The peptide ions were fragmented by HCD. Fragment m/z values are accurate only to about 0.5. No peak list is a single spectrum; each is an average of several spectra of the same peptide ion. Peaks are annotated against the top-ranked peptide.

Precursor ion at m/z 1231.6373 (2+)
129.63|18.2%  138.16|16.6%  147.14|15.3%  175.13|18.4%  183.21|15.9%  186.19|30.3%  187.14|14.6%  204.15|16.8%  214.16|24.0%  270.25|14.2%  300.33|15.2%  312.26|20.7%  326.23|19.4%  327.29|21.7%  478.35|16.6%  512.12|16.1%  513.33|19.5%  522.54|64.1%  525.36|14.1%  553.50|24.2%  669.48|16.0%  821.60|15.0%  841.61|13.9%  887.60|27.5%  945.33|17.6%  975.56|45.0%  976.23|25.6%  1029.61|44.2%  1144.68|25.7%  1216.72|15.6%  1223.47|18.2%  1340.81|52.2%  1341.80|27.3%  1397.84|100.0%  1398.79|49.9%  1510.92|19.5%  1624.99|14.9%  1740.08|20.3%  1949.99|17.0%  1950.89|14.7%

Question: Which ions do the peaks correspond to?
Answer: 175.13 -> y1 | 186.19 -> a2 | 214.16 -> b2 | 312.26 -> y2 | 327.29 -> b3 | 513.33 -> b5 | 522.54 -> y4 | 669.48 -> y5 | 821.60 -> b8-NH3 | 841.61 -> y7 | 975.56 -> y18(2+) | 1029.61 -> y9 | 1144.68 -> y10 | 1223.47 -> p-NH3(2+) | 1340.81 -> y12 | 1341.80 -> y12+i | 1397.84 -> y13 | 1398.79 -> y13+i | 1510.92 -> y14 | 1624.99 -> y15 | 1740.08 -> y16 | 1949.99 -> y18 | 1950.89 -> y18+i

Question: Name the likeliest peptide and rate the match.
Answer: NVLGEPIDNLGPVDTSATFPIHR - 99%

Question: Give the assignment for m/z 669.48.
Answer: What appears at m/z 669.48 is y5, namely the last 5 residues (FPIHR), charge 1+.

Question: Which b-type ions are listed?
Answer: b2, b3 and b5.

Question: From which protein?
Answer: ATP synthase subunit beta, chloroplastic (atpB, P00827), residues 112 to 134.

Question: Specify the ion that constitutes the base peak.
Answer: That's y13 at m/z 1397.84, in other words the last 13 residues (GPVDTSATFPIHR), charge 1+.